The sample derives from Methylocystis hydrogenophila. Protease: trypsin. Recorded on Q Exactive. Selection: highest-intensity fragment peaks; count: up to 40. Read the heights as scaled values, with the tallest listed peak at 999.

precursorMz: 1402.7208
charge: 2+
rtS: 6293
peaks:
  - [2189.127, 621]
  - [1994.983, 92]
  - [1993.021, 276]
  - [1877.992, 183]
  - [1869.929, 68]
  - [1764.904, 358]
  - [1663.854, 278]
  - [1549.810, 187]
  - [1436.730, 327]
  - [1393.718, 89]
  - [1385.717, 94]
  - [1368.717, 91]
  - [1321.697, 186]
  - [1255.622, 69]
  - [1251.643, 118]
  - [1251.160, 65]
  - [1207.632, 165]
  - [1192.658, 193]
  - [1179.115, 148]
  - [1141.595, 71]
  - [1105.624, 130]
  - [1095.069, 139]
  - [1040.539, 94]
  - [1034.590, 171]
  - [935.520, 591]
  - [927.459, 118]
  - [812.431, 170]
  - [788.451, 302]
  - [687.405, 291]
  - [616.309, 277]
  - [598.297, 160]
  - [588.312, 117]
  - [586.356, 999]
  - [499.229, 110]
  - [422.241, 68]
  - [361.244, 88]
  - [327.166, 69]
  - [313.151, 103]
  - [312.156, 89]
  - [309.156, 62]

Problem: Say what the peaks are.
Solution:
361.244  y3
586.356  y5
687.405  y6
788.451  y7
935.520  y8
1034.590  y9
1105.624  y10
1192.658  y11
1321.697  y12
1436.730  y13
1549.810  y14
1663.854  y15
1764.904  y16
1877.992  y17
1993.021  y18
2189.127  y20
1095.069  y20 2+
1179.115  y22 2+
1207.632  y23 2+
616.309  b7
812.431  b9
927.459  b10
1040.539  b11
1141.595  b12
1255.622  b13
1368.717  b14
1869.929  b19
598.297  b7-H2O
588.312  a7
1393.718  prec-H2O 2+
309.156  internal-TPQ-H2O
312.156  internal-PVD
313.151  internal-SGPA
327.166  internal-TPQ

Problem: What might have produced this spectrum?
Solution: FGVSGPAPVDLTNLDESAVFTTPQTIK (prob. 99%)

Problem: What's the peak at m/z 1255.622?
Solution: What appears at m/z 1255.622 is b13, namely the first 13 residues (FGVSGPAPVDLTN), charge 1+.

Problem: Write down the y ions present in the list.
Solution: y3, y5, y6, y7, y8, y9, y10, y11, y12, y13, y14, y15, y16, y17, y18, y20, y22 and y23.